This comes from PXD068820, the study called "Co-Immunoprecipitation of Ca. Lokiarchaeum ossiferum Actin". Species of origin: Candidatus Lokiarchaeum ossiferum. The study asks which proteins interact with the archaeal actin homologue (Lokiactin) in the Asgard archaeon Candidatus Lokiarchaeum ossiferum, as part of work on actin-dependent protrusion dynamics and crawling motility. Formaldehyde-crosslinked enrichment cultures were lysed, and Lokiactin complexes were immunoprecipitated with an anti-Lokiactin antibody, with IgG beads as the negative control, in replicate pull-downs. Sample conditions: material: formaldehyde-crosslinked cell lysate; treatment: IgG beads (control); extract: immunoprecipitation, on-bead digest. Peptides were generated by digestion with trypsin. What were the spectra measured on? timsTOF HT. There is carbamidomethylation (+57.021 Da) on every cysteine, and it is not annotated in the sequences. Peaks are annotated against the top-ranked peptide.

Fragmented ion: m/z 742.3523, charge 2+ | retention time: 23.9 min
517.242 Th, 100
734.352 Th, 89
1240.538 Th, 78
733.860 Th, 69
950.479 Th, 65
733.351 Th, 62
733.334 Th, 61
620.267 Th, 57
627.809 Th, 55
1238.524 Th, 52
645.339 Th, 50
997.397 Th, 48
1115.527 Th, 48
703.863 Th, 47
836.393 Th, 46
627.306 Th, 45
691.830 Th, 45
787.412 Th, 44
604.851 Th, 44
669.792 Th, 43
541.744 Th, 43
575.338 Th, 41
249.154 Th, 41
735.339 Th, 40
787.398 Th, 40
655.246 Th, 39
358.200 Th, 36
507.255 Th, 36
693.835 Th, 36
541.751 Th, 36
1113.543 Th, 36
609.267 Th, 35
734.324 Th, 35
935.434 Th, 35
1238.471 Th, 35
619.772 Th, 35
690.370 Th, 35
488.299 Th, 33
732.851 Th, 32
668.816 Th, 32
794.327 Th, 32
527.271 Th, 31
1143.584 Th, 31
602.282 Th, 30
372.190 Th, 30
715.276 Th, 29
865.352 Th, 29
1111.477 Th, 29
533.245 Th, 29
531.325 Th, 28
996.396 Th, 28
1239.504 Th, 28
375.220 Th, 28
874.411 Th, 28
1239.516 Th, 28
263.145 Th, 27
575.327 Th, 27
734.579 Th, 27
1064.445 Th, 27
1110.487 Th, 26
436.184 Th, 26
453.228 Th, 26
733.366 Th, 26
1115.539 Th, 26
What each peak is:
733.351  parent-H2O++
627.809  y10++ isotope
1238.524  b10
627.306  y10++
691.830  y11++
575.338  y5
787.398  y7-H2O
358.200  y3-NH3
619.772  b10++
690.370  y6
488.299  y4
794.327  b6
996.396  b8
375.220  y3
1239.516  b10 isotope
Potential peptides: {"TEYERDDSIEVK": "almost certain"}
Chemical formula: C62H98N16O26 | Precursor error: +4.2 ppm | Protein's organism: Candidatus Lokiarchaeum | Order not shown by the fragments: Y3-D6, V11-K12